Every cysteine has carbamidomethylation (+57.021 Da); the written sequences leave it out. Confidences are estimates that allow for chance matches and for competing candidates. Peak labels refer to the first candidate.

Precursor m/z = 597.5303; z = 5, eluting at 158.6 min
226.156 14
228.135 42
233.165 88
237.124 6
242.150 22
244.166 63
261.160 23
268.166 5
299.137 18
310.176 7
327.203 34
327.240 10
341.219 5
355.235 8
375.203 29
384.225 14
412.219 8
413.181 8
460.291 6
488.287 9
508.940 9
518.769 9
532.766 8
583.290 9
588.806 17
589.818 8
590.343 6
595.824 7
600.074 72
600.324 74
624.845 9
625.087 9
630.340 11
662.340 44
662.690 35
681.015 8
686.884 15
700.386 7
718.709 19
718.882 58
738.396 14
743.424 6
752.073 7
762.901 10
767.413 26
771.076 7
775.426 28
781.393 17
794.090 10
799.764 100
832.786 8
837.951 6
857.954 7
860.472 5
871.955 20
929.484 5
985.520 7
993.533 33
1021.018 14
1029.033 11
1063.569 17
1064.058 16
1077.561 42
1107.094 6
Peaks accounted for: 244.166 y2 | 590.343 y10++ | 630.340 y16+++ | 993.533 y17++ | 662.690 y17+++ | 700.386 y18+++ | 1107.094 y19++ | 738.396 y19+++ | 799.764 y21+++ | 832.786 y22+++ | 261.160 b2 | 375.203 b3 | 488.287 b4 | 767.413 b14++ | 226.156 y2-H2O | 233.165 a2 | 460.291 a4 | 299.137 int PSN | 327.203 int NLV | 341.219 int INL | 412.219 int PSNL
Proposed sequence: FINLVPSNLPHEATRDTVFRGYVIPK
Confidence: fairly high
Modified residues: none
Cleavages seen: 11 of 25
Protein's organism: Mus musculus
Precursor neutral mass: 2982.615 Da

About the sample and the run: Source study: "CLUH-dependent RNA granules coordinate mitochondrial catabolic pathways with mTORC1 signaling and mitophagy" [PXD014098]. Species sampled: Mus musculus. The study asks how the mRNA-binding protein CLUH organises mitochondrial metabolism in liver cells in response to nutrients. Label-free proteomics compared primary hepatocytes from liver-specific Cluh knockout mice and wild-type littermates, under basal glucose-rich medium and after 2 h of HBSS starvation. The sample: material: primary hepatocytes; genotype: liver-specific Cluh knockout. The enzyme used for digestion was trypsin. Instrument = Q Exactive; fragmentation = HCD.